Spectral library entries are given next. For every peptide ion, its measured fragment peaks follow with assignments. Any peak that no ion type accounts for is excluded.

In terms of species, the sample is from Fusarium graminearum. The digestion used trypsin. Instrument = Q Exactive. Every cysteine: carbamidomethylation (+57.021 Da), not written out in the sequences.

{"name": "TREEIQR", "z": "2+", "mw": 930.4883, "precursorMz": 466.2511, "mass_to_charge": [74.061,84.045,86.097,101.072,102.056,112.088,158.093,175.120,241.130,258.157,286.151,303.178,387.201,407.217,415.730,416.265,457.243,457.739,516.243,545.307,601.332,629.329,656.340,674.349,729.389,757.384], "intensity": [45,24,34,27,9,22,24,100,44,11,18,11,10,19,17,19,27,37,54,25,9,43,11,59,9,34], "annotation": ["a1","imm(E-H2O)","imm(L/I)","imm(Q)","imm(E)","imm(R-NH3)","y1-NH3","y1","b2-NH3","b2","y2-NH3","y2","b3","y6-NH3++","y6++","y3","precursor-H2O++","precursor-NH3++","b4","y4","a5","b5","y5-H2O","y5","a6","b6"]}
Estimated confidence: 0.99